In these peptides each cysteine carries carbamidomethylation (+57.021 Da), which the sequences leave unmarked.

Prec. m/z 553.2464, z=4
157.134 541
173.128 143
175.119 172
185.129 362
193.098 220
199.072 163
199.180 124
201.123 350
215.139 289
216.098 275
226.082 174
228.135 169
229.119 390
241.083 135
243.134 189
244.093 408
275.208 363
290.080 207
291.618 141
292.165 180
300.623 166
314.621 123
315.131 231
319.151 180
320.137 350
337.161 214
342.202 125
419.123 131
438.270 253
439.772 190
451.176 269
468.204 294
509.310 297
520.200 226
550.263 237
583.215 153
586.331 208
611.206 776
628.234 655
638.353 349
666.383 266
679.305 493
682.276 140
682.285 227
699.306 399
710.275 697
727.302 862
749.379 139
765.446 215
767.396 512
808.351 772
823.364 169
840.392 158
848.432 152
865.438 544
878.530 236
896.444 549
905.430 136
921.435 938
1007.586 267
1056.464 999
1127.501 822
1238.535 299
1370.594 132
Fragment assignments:
ion	m/z
y8	1056.46
b6	727.30
y9	1127.50
b5-NH3	611.21
b6-NH3	710.28
b5	628.23
y7	896.44
y6	767.40
int NE	244.09
a6	699.31
y2	275.21
b3-NH3	320.14
y5	638.35
y10-H2O	1238.54
y4	509.31
b4	468.20
int NE-CO	216.10
b4-NH3	451.18
y3	438.27
int NEA	315.13
b3	337.16
int CE	290.08
b3-H2O	319.15
int YK	292.17
int NE-H2O	226.08
b7-NH3	823.36
int LN	228.14
b7	840.39
y6-H2O	749.38
y11	1370.59
int CEE	419.12
b5++	314.62
Top candidate: QAHMCVLNEACEEEAYKK, probability 99%
Modifications: only the fixed ones; Mass error: -1.7 ppm; Intensity explained: 57%; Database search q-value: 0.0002; Protein: 40S ribosomal protein S12 (BJF96_g9969, A0A2J8D1Z1); Protein positions: 62-79; Organism: Verticillium dahliae; Neutral mass: 2208.956 Da; Stretches of unproven order: Q1-H3, N8-E9

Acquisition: Source organism: Verticillium dahliae JR2. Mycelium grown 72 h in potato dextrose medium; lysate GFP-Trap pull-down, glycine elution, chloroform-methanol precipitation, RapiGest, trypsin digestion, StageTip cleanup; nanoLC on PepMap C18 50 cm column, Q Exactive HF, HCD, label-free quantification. Sample details: strain: JR2; material: mycelium; medium: potato dextrose medium; time: 72 h growth; extract: GFP-Trap affinity pull-down. Protease: trypsin. Tandem mass spectra were obtained on Q Exactive HF. Peaks come from MaxQuant's processed lists, in which most multiply charged fragments are given as 1+.